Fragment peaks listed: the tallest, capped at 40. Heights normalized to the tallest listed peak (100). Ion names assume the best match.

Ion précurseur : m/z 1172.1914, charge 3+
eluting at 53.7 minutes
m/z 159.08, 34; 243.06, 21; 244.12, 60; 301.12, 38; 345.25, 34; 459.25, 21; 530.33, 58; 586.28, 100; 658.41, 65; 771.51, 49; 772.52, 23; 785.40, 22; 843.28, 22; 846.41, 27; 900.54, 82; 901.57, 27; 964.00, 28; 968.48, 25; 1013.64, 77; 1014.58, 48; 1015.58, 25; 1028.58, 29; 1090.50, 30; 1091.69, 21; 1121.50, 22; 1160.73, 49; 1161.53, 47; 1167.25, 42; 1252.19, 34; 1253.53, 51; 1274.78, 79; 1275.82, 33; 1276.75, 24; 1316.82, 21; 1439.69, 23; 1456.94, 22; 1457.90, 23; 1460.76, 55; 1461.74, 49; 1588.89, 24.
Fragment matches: 244.12 is y_2+, 345.25 is y_3+, 459.25 is y_4+, 530.33 is y_5+, 658.41 is y_6+, 771.51 is y_7+, 900.54 is y_8+, 1013.64 is y_9+, 1160.73 is y_10+, 1274.78 is y_11+, 1460.76 is y_12+, 1588.89 is y_13+, 586.28 is b_6+, 846.41 is b_8+, 1090.50 is b_10+, 1253.53 is b_11+, 1439.69 is b_12+, 843.28 is b_14++, 964.00 is b_16++, 1456.94 is y_23-NH3++, 159.08 is W immonium, 772.52 is y_7+ isotope, 901.57 is y_8+ isotope, 1014.58 is y_9+ isotope, 1091.69 is b_10+ isotope, 1275.82 is y_11+ isotope, 1461.74 is y_12+ isotope
First choice: IGDQGDPYDEYWNMNQQWNFLELQANTPK - 0.99
Mods: none
Precursor mass error: -1.4 ppm
Share of listed intensity explained: 76%
Backbone bonds with an ion: 18 of 28
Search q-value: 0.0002
Source protein: Glucanase (Ccel_0732, B8I7V4)
Location: 120-148
Observed mass: 3513.552 Da

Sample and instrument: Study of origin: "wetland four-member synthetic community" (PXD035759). Cell pellets lysed in SDS/DTT buffer at 60 °C, TCA/acetone precipitation, filter-aided sample preparation with Trypsin/LysC digestion; 2D-LC-MS/MS, label-free, on an Orbitrap instrument. Recorded for this sample: organism: Ruminiclostridium cellulolyticum + Desulfovibrio vulgaris + Methanospirillum hungatei + Methanosaeta concilii; strain: H10 + Hildenborough + JF-1 + GP6; material: cells (quad-culture cell pellet); medium: modified VM medium with 10 g/L cellulose. The digestion used trypsin. Instrument = LTQ Orbitrap Elite; fragmentation = HCD. Fragment tolerance: 0.5 m/z.